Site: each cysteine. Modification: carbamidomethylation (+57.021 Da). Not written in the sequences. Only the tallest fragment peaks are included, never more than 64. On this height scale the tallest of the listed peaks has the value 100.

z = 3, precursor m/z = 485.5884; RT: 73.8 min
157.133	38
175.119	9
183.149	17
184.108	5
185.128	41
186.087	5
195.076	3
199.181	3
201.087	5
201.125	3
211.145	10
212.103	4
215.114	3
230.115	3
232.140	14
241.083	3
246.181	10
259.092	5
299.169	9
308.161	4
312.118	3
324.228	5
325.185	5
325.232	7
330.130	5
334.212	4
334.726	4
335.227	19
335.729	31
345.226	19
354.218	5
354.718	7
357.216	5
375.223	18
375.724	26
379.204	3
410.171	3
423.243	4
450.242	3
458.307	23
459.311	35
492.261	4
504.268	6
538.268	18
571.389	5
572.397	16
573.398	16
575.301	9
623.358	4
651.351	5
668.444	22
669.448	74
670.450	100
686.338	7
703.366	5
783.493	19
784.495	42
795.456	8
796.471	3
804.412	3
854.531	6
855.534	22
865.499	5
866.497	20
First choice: KFFDITQAQ(+0.98)EVK
Assignment confidence: probable, 90%
Mods: deamidation on Q9; Calculated monoisotopic mass: 1453.7453 Da; Share of listed intensity explained: 11%; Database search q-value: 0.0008; Organism: Cupriavidus metallidurans; Measured neutral mass: 1453.743 Da; Order taken from the database: K1-F3, V11-K12
Interpreted peaks: 246.181 [y2] | 375.223 [y3] | 504.268 [y4] | 575.301 [y5] | 703.366 [y6] | 804.412 [y7] | 423.243 [b3] | 538.268 [b4] | 651.351 [b5] | 357.216 [y3-H2O] | 686.338 [y6-NH3] | 450.242 [y8-H2O^2] | 623.358 [a5]

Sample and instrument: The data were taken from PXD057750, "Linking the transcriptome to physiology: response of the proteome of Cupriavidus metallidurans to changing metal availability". The analysed material came from Cupriavidus metallidurans CH34. Sample conditions: medium: Tris-buffered mineral salt medium with sodium gluconate. The enzyme used for digestion was trypsin. The instrument in this experiment was Orbitrap Exploris 480; ions were fragmented by HCD.